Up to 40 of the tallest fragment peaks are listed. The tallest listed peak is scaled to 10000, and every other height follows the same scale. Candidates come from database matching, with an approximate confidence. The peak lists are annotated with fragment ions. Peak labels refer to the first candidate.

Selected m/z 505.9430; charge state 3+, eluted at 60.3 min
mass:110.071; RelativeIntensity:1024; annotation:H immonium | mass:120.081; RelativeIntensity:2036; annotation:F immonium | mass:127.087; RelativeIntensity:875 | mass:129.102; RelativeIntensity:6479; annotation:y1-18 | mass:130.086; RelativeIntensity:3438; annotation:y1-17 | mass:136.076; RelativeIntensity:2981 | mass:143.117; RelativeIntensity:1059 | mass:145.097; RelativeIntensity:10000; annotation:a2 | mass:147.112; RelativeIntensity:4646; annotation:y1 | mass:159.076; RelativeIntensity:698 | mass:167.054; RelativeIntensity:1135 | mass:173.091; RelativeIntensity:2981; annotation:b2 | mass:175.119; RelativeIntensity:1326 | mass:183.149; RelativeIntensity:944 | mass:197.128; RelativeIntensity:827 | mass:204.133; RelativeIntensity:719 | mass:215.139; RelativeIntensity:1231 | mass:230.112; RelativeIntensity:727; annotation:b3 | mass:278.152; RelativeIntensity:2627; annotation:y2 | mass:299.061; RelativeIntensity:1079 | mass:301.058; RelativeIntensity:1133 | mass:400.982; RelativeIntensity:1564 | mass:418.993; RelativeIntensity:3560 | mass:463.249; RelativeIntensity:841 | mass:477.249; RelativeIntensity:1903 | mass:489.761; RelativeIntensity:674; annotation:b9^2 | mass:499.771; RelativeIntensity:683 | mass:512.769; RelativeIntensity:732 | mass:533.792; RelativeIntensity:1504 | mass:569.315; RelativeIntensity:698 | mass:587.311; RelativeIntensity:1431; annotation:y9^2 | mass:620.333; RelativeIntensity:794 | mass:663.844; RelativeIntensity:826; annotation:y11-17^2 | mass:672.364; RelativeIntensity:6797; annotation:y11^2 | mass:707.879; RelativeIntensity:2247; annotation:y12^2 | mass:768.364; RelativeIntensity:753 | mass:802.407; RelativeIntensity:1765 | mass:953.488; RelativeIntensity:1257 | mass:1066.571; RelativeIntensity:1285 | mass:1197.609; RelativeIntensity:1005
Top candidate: TAGLNHRDLFLMK (prob. 0.99)
Mass error: +2.9 ppm
Explained intensity: 59%
Source protein: Oxidoreductase (BATR1942_07305, A0ABN3Z8R7)
Protein positions: 36-48
Organism: Bacillus atrophaeus
Measured neutral mass: 1514.807 Da
Residues the ladder does not order: N5-L9, F10-L11

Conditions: The specimen is from Bacillus atrophaeus ATCC 9372. Shotgun proteomics was used to catalogue the proteome of Bacillus atrophaeus spores, a biological indicator used to test decontamination procedures. Four spore protein samples were analysed. Experimental condition: strain: ATCC 9372; material: spores; extract: SDS-PAGE single band, trypsin digest. Proteins were cut into peptides with trypsin. Tandem mass spectra were obtained on Q Exactive HF.